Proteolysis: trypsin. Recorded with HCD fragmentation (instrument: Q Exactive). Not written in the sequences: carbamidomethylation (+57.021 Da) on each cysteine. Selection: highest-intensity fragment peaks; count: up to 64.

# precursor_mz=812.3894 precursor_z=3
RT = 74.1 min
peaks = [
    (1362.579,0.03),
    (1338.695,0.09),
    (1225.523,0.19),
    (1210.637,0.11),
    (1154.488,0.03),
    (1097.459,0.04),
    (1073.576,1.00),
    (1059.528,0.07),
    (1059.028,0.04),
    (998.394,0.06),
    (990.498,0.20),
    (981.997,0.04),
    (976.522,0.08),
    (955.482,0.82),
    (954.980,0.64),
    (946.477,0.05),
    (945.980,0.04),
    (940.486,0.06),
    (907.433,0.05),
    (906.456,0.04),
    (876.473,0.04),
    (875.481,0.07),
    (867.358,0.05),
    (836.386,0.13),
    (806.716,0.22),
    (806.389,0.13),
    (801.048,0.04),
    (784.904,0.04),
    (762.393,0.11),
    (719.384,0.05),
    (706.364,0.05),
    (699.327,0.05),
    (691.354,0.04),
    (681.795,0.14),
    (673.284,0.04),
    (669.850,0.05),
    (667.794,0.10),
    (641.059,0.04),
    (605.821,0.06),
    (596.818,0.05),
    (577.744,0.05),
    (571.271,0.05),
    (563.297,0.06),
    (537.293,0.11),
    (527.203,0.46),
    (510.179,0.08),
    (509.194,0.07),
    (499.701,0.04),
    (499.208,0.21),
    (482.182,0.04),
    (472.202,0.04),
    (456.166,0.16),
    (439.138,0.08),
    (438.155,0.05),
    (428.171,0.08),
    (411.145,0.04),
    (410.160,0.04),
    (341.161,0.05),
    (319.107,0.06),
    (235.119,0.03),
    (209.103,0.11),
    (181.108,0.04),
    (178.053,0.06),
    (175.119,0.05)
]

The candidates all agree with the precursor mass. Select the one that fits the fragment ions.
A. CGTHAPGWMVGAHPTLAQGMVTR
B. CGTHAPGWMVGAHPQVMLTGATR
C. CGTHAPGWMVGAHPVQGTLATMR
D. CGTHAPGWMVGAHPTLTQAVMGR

A. For the b and y ions, the match counts are 30 for A, 26 for B, 26 for C and 28 for D.

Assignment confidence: high
Fragment annotation:
ion	m/z
y1+	175.119
y5+	563.297
y6+	691.354
y7+	762.393
y8+	875.481
y9+	976.522
y10+	1073.576
y10++	537.293
y11+	1210.637
y11++	605.821
y13+	1338.695
y13++	669.850
y14++	719.384
y15++	784.904
y17++	906.456
y18++	954.980
y19++	990.498
y20++	1059.028
b3+	319.107
b4+	456.166
b5+	527.203
b8+	867.358
b9+	998.394
b9++	499.701
b10+	1097.459
b11+	1154.488
b11++	577.744
b12+	1225.523
b13+	1362.579
b13++	681.795
y11-H2O++	596.818
y18-H2O++	945.980
y18-NH3++	946.477
b4-H2O+	438.155
b5-H2O+	509.194
a4+	428.171
a5+	499.208
precursor-H2O+++	806.389
precursor-NH3+++	806.716
HA-CO internal	181.108
HA internal	209.103
HP internal	235.119
PGW internal	341.161
PGWM internal	472.202
PGWMV internal	571.271
y18++ 13C	955.482
y20++ 13C	1059.528